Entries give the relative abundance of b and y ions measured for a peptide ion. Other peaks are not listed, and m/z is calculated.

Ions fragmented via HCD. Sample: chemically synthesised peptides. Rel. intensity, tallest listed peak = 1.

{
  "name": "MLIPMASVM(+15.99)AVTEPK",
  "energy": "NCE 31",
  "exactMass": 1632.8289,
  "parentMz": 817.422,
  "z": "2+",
  "peakList": {"147.113": [0.04, "y1"], "244.166": [0.33, "y2"], "245.132": [1.00, "b2"], "358.216": [0.11, "b3"], "373.208": [0.02, "y3"], "474.256": [0.10, "y4"], "573.324": [0.02, "y5"], "638.817": [0.65, "y12²⁺"], "644.361": [0.08, "y6"], "695.359": [0.06, "y13²⁺"], "791.397": [0.16, "y7"], "890.465": [0.06, "y8"], "977.497": [0.20, "y9"], "1048.534": [0.31, "y10"], "1179.575": [0.11, "y11"], "1261.635": [0.02, "b12"], "1276.628": [0.50, "y12"], "1390.678": [0.02, "b13"]}
}

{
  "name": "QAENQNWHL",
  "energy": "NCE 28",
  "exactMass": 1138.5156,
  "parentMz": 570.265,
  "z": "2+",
  "peakList": {"132.102": [0.29, "y1"], "200.103": [0.25, "b2"], "269.161": [1.00, "y2"], "443.188": [0.07, "b4"], "455.240": [0.36, "y3"], "504.718": [0.32, "b8²⁺"], "569.283": [0.64, "y4"], "697.342": [0.29, "y5"], "811.385": [0.54, "y6"], "940.427": [0.68, "y7"], "1011.464": [0.29, "y8"]}
}

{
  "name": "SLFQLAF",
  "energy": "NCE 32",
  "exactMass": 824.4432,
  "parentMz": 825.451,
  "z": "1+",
  "peakList": {"166.086": [0.18, "y1"], "201.123": [1.00, "b2"], "237.123": [0.17, "y2"], "348.192": [0.95, "b3"], "350.207": [0.06, "y3"], "476.250": [0.84, "b4"], "478.266": [0.21, "y4"], "589.334": [0.57, "b5"], "660.372": [0.10, "b6"]}
}

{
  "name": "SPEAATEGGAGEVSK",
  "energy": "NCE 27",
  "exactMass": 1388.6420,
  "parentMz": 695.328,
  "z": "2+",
  "peakList": {"147.113": [0.10, "y1"], "185.092": [0.35, "b2"], "234.145": [0.21, "y2"], "314.135": [0.40, "b3"], "333.213": [0.10, "y3"], "385.172": [0.51, "b4"], "456.209": [0.40, "b5"], "519.277": [0.16, "y5"], "557.257": [0.13, "b6"], "647.336": [0.14, "y7"], "651.812": [0.55, "y14²⁺"], "704.357": [0.75, "y8"], "833.400": [0.39, "y9"], "934.448": [1.00, "y10"], "1005.485": [0.82, "y11"], "1076.522": [0.53, "y12"], "1205.564": [0.25, "y13"]}
}